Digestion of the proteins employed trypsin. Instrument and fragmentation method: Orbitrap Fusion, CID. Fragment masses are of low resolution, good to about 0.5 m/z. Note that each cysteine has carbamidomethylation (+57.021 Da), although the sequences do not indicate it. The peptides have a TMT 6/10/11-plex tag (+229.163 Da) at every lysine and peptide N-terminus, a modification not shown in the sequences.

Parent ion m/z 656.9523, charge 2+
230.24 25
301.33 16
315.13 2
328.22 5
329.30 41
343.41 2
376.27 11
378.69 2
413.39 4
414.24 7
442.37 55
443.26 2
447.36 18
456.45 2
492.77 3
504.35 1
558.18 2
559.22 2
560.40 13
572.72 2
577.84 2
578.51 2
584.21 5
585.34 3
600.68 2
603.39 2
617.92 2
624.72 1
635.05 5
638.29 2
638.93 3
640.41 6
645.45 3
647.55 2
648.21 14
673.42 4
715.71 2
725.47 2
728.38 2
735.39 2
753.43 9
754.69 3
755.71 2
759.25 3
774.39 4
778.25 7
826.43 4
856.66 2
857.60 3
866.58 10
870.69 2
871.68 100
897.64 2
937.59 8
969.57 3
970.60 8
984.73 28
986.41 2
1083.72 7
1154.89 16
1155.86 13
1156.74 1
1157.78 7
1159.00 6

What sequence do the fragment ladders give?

Precursor m/z = 656.9523, charge = 2+, neutral mass = 1311.890 Da.

y ladder, read from the C-terminal end, beginning with water plus a proton (19.018):
y1 376.27: +357.25 = K(+229.16)
y2 447.36: +71.09 = A
y3 560.40: +113.04 = L/I
y4 673.42: +113.02 = L/I
y5 774.39: +100.97 = T
y6 871.68: +97.29 = P
y7 984.73: +113.05 = L/I
Delta (MH+ - last y): 328.17 = V with the terminal +229.16

Reading the b ions from the N-terminus, with a proton (1.007) as the start:
b1 329.30: +328.29 = V with the terminal +229.16
b2 442.37: +113.07 = L/I
b4 640.41: +198.04 = a gap, perhaps P + T, or V + V
b5 753.43: +113.02 = L/I
b6 866.58: +113.15 = L/I
b7 937.59: +71.01 = A
From the last b ion to the whole peptide (MH+, less water): 357.30 = K(+229.16)

Peptide matched to the spectrum: VLPTLLAK, computed mass 1311.890 Da. Note that the steps do not separate L from I.

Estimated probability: 99%
Assigned peaks:
376.27	y1
447.36	y2
560.40	y3
673.42	y4
774.39	y5
871.68	y6
984.73	y7
492.77	y7^2
329.30	b1
442.37	b2
640.41	b4
753.43	b5
866.58	b6
937.59	b7
301.33	a1
414.24	a2
648.21	p-H2O^2
443.26	b2 13C